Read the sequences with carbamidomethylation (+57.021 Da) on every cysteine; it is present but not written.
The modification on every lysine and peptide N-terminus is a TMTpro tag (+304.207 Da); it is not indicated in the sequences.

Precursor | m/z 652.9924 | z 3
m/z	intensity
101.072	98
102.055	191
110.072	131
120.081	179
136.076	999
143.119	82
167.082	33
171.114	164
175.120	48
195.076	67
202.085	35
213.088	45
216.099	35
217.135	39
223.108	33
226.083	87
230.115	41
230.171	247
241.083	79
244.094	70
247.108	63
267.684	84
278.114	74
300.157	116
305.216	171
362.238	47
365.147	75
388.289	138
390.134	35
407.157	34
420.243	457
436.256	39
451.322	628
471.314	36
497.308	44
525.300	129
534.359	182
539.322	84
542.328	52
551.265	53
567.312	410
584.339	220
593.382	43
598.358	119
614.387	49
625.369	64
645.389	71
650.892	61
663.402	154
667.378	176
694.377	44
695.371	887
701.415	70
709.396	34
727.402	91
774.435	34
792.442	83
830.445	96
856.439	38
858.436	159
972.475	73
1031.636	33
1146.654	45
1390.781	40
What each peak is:
* 101.072 = immonium Q
* 102.055 = immonium E
* 120.081 = immonium F
* 136.076 = immonium Y
* 216.099 = int. NE-CO
* 226.083 = int. NE-H2O
* 244.094 = int. NE
* 278.114 = int. YN
* 305.216 = cleaved tag
* 407.157 = int. YNE
* 420.243 = b1
* 451.322 = y1
* 534.359 = y2-CH4SO
* 539.322 = a2
* 567.312 = b2
* 598.358 = y2
* 663.402 = y3-CH4SO
* 667.378 = a3
* 695.371 = b3
* 709.396 = y3-H2O
* 727.402 = y3
* 792.442 = y4-CH4SO
* 830.445 = a4
* 856.439 = y4
* 858.436 = b4
* 972.475 = b5
Hits:
1) DFQYNEEEM[Oxidation]K 99%
PTMs: oxidation on M9
Chemical formula: C73[13C]14H131N15[15N]4O29S
Monoisotopic mass: 1955.9432 Da
Error: +6.2 ppm
Taxon: Mus musculus
Residues whose order the peaks leave open: none

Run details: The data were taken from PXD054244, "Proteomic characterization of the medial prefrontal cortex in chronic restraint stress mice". Sampled organism(s): Mus musculus. Chronic restraint stress was used to model depression in mice, and proteins of the medial prefrontal cortex were compared between stressed and control mice by TMT-labelled quantitative proteomics. Differential proteins were analysed for functional enrichment, pointing to synaptic function, autophagy and Wnt2b/beta-catenin signalling. Conditions of this sample: material: medial prefrontal cortex. The proteins had been digested by trypsin. Instrument: Orbitrap Fusion Lumos.